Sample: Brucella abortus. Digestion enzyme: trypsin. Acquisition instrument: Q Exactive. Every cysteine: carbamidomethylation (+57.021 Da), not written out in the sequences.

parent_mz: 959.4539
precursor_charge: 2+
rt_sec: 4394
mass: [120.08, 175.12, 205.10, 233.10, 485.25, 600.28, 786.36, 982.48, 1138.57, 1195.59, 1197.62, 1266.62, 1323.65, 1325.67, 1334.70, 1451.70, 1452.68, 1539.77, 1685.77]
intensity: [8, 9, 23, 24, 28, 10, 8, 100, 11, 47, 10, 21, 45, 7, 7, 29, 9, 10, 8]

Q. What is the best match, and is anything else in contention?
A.
1) TMFSGAGAGGVPVWDYFR | very strong, 99%

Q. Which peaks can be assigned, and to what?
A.
175.12: y(1)
485.25: y(3)
600.28: y(4)
786.36: y(5)
982.48: y(7)
1138.57: y(9)
1195.59: y(10)
1266.62: y(11)
1323.65: y(12)
1451.70: y(14)
233.10: b(2)
205.10: a(2)
120.08: immonium F

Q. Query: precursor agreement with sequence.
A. Taking 959.4513 as the calculated m/z, the error equals +2.8 ppm.

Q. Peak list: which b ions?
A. b2.